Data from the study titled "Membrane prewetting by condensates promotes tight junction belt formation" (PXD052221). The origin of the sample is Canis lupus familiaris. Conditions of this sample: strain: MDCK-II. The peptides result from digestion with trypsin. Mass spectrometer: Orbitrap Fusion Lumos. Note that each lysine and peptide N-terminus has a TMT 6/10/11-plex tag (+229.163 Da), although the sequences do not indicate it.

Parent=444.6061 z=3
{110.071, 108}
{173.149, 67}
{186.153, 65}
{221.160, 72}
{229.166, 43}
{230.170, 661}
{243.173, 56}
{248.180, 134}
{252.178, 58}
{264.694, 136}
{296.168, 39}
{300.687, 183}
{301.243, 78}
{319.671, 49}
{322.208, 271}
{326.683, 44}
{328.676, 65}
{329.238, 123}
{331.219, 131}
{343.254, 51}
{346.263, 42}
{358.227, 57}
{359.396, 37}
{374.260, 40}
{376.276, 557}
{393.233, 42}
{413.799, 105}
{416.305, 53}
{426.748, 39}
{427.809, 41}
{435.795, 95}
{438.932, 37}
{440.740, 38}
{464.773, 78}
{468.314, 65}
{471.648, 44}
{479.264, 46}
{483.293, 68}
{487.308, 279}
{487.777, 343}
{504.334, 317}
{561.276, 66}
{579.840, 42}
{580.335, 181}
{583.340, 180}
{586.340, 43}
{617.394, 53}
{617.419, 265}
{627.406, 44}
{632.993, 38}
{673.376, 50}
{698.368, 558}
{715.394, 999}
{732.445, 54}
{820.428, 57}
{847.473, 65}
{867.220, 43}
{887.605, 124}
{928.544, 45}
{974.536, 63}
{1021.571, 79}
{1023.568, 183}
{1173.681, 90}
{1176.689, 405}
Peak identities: 376.28 is y1+; 504.33 is y2+; 617.42 is y3+; 732.45 is y4+; 847.47 is y5+; 329.24 is b1+; 243.17 is b2++; 300.69 is b3++; 715.39 is b4+; 487.31 is y2-NH3+; 468.31 is b2-NH3+; 583.34 is b3-NH3+; 698.37 is b4-NH3+; 301.24 is a1+; 438.93 is parent-NH3+++; 230.17 is intact tag
Suggested sequence: VRDDLQK
Est. probability: 0.99
Modified residues: only the fixed ones; Molecular formula: C52[13C]8H104N14[15N]2O17; Intensity explained: 52%; Backbone bonds with an ion: 6 of 6; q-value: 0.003; Protein match: A-kinase anchoring protein 9 (AKAP9, A0A8C0T9C7); Position in protein: 2014-2020; Species: Canis lupus; Order not shown by the fragments: none